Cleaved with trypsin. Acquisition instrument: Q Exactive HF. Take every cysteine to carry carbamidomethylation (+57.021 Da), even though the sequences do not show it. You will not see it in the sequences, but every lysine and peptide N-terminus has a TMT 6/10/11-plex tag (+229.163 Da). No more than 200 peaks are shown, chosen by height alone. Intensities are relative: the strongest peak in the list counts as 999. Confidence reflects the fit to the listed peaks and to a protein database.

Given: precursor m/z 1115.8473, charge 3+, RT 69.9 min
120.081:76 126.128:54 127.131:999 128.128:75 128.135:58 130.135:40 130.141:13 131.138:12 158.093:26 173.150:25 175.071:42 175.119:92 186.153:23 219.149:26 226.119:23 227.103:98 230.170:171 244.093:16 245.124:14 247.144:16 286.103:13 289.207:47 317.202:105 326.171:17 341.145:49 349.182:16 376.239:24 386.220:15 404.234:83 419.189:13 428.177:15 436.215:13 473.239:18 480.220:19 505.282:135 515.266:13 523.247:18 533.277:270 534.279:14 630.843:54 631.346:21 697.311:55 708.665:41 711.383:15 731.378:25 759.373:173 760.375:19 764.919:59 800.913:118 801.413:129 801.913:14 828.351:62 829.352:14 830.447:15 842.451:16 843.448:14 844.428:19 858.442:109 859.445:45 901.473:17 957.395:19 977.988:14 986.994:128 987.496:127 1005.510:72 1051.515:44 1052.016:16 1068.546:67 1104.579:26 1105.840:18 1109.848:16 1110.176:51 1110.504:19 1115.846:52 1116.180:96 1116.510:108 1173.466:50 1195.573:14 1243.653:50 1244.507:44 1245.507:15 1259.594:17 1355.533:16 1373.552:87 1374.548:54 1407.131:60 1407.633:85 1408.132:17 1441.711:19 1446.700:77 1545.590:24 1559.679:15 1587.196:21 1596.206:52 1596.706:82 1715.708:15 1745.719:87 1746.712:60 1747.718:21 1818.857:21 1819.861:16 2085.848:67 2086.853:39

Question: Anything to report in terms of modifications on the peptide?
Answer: No, nothing to report.

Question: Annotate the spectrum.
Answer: y1 = 175.119 | y3 = 349.182 | y4 = 436.215 | y5 = 523.247 | y7 = 697.311 | y8 = 828.351 | y9 = 957.395 | y11 = 1173.466 | y12 = 1244.507 | y13 = 1373.552 | y15 = 1545.590 | y17 = 1745.719 | y20 = 2085.848 | y26++ = 1407.131 | b1 = 317.202 | b2 = 404.234 | b3 = 533.277 | b5 = 759.373 | b6 = 858.442 | b7 = 1005.510 | b8 = 1104.579 | b9++ = 630.843 | b12++ = 800.913 | b13++ = 844.428 | b16++ = 986.994 | b17++ = 1051.515 | b21++ = 1259.594 | y1-NH3 = 158.093 | y2-NH3 = 245.124 | y4-NH3 = 419.189 | y13-H2O = 1355.533 | b2-H2O = 386.220 | b3-H2O = 515.266 | b9-NH3 = 1243.653 | b16-H2O++ = 977.988 | a1 = 289.207 | a2 = 376.239 | a3 = 505.282 | a5 = 731.378 | a6 = 830.447 | precursor-H2O+++ = 1109.848 | precursor-NH3+++ = 1110.176 | precursor+++ = 1115.846 | int(SS) = 175.071 | int(VF-CO) = 219.149 | int(PQ) = 226.119 | int(EP) = 227.103 | int(QD) = 244.093 | int(VF) = 247.144 | int(PEV) = 326.171 | int(PQD) = 341.145 | int(PQDS) = 428.177 | int(PEVF) = 473.239 | imm. F = 120.081 | intact tag = 230.170 | reporter = 126.128 | reporter = 127.131 | reporter = 128.128 | reporter = 128.135 | reporter = 130.135 | reporter = 130.141 | reporter = 131.138 | b3 13C = 534.279 | b9++ 13C = 631.346 | b5 13C = 760.375 | b12++ 13C = 801.413 | b12++ 13C2 = 801.913 | y8 13C = 829.352 | b6 13C = 859.445 | b16++ 13C = 987.496 | b17++ 13C = 1052.016 | precursor-NH3+++ 13C = 1110.504 | precursor+++ 13C = 1116.180 | precursor+++ 13C2 = 1116.510 | y12 13C = 1245.507 | y13 13C = 1374.548 | y26++ 13C = 1407.633 | y26++ 13C2 = 1408.132 | y17 13C = 1746.712 | y17 13C2 = 1747.718 | y20 13C = 2086.853

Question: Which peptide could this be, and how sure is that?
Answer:
#1 SSEPEVFVRPQDSIGDEASEEMSSSSSSR (99%)

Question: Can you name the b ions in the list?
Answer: b1, b2, b3, b5, b6, b7, b8, b9, b12, b13, b16, b17 and b21.